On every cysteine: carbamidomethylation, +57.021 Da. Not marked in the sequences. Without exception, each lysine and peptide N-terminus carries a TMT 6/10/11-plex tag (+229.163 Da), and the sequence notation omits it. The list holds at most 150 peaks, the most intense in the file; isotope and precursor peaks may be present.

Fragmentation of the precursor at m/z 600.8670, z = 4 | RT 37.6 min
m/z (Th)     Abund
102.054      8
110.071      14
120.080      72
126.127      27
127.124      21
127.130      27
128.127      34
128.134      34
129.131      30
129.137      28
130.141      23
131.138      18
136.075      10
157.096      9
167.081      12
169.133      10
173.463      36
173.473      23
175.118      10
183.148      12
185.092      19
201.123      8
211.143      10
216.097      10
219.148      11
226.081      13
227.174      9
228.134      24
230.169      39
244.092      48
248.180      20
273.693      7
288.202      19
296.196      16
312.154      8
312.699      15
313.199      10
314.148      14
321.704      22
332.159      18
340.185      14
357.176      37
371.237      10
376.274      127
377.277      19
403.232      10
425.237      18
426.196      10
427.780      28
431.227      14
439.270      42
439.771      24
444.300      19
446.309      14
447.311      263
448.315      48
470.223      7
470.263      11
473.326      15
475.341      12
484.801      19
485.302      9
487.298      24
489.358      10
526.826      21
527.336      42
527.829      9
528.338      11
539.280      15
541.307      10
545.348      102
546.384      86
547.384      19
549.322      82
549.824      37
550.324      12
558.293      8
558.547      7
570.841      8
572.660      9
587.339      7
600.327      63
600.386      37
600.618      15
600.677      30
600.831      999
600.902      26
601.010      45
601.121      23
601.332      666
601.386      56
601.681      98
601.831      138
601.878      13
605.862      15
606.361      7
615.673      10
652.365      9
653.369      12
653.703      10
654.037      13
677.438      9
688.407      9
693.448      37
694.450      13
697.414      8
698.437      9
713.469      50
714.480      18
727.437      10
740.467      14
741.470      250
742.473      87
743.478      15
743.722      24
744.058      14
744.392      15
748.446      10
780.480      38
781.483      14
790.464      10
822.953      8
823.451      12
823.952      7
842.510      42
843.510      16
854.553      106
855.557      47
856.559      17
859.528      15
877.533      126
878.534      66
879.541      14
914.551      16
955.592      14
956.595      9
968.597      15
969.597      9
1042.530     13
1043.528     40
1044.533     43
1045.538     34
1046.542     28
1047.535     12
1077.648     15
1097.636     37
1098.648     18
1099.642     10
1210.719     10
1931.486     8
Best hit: TITPVINELLSLPSFVAK
Conf.: 99%
Mods: only the fixed ones
Molecular formula: C107[13C]8H192N22[15N]2O30
Calculated mass: 2399.4445 Da
Error: -2.3 ppm
Intensity explained: 42%
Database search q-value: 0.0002
Protein match: nicotinamidase (CTHT_0055280, G0SBY9)
Position in protein: 36-53
Species: Chaetomium thermophilum
Labelled peaks:
| m/z | ion |
|---|---|
| 447.311 | y2+ |
| 741.470 | b5+ |
| 376.274 | y1+ |
| 877.533 | y6+ |
| 854.553 | b6+ |
| 545.348 | b3+ |
| 742.473 | b5+ iso1 |
| 546.384 | y3+ |
| 120.080 | immonium F |
| 878.534 | y6+ iso1 |
| 713.469 | a5+ |
| 448.315 | y2+ iso1 |
| 244.092 | int(NE) |
| 855.557 | b6+ iso1 |
| 527.336 | b3-H2O+ |
| 439.270 | y6++ |
| 230.169 | tag ion |
| 780.480 | y5+ |
| 693.448 | y4+ |
| 1097.636 | b8+ |
| 357.176 | int(INE) |
| 128.127 | reporter |
| 128.134 | reporter |
| 129.131 | reporter |
| 129.137 | reporter |
| 126.127 | reporter |
| 127.130 | reporter |
| 439.771 | y6++ iso1 |
| 487.298 | y7-NH3++ |
| 228.134 | int(IN) |
| 130.141 | reporter |
| 127.124 | reporter |
| 547.384 | y3+ iso1 |
| 444.300 | b2+ |
| 377.277 | y1+ iso1 |
| 185.092 | int(PS) |
| 131.138 | reporter |
| 332.159 | int(PSF) |
| 1098.648 | b8+ iso1 |
| 856.559 | b6+ iso2 |
| 1077.648 | y8+ |
| 968.597 | b7+ |
| 859.528 | y6-H2O+ |
| 743.478 | b5+ iso2 |
| 431.227 | int(PSFV) |
| 879.541 | y6+ iso2 |
| 781.483 | y5+ iso1 |
| 314.148 | int(PSF-H2O) |
| 226.081 | int(NE-H2O) |
| 694.450 | y4+ iso1 |
| 183.148 | int(LP-CO) |
| 167.081 | int(PS-H2O) |
| 528.338 | b3-H2O+ iso1 |
| 470.263 | int(INEL) |
| 211.143 | int(LP) |
| 216.097 | int(NE-CO) |
| 1210.719 | b9+ |
| 1099.642 | b8+ iso2 |
| 157.096 | int(PS-CO) |
| 227.174 | int(LL) |
| 969.597 | b7+ iso1 |
| 201.123 | int(LS) |
| 102.054 | immonium E |
| 273.693 | y3++ |

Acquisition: Sample: Thermochaetoides thermophila. Recorded for this sample: strain: CGMCC 3.17990; material: mycelium; medium: CCM medium; time: 3 days growth; temperature: 30, 50 and 55 °C mixed in one TMT set; fraction: 14. The proteins had been digested by trypsin. Instrument = Q Exactive Plus; fragmentation = HCD.